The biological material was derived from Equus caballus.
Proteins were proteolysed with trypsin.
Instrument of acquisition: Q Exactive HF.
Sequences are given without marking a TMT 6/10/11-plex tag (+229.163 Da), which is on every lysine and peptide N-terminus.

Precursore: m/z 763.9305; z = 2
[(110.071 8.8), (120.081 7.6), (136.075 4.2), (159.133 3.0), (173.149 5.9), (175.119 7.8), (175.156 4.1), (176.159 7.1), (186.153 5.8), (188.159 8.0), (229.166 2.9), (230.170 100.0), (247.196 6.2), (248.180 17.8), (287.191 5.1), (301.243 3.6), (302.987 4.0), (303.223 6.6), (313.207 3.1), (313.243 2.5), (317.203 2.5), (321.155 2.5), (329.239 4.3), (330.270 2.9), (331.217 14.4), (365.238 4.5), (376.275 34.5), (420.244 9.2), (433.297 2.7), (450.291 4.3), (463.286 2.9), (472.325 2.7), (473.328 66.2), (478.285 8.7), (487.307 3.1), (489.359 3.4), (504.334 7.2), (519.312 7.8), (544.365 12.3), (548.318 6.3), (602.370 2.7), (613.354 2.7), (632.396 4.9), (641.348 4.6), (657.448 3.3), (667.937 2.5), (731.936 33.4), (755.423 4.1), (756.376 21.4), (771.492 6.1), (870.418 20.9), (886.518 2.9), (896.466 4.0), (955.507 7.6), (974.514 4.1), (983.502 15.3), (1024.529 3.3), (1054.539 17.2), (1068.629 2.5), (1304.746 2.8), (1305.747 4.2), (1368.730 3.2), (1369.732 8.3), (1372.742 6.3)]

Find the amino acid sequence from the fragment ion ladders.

The precursor m/z of 763.9305 at charge 2+ translates to a neutral mass of 1525.846 Da.

y-ion series, C-terminus onward, starting at 19.018 (water plus a proton):
y1 376.275: +357.257 = K(+229.16)
y2 473.328: +97.053 = P
y3 544.365: +71.037 = A
y4 657.448: +113.083 = L/I
y5 771.492: +114.044 = N
y6 886.518: +115.026 = D
Going from the last y ion to the whole peptide (MH+): 640.34 = a gap of unknown composition

The b series is read from the N-terminus and starts from a proton (1.007):
b1 331.217: +330.210 = T with the terminal +229.16
b2 478.285: +147.068 = F
b3 641.348: +163.063 = Y
b4 756.376: +115.028 = D
b5 870.418: +114.042 = N
b6 983.502: +113.084 = L/I
b7 1054.539: +71.037 = A
Beyond the last b ion, up to the whole peptide (MH+, less water): 454.30 = possibly K(+229.16) + P (order not shown)

TFYDNLAPK matches; calculated mass 1525.855 Da. The steps do not tell L from I, so the letters chosen there are not shown by the ladders.

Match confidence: 99%
Peak identities: y1 +K = 376.28; y2 +P = 473.33; y3 +A = 544.37; y4 +L = 657.45; y5 +N = 771.49; y6 +D = 886.52; b1 +T = 331.22; b2 +F = 478.29; b3 +Y = 641.35; b4 +D = 756.38; b5 +N = 870.42; b6 +L = 983.50; b7 +A = 1054.54; a1 = 303.22; a2 = 450.29; a3 = 613.35; a6 = 955.51; p-NH3++ = 755.42; imm F = 120.08; imm Y = 136.08; intact tag = 230.17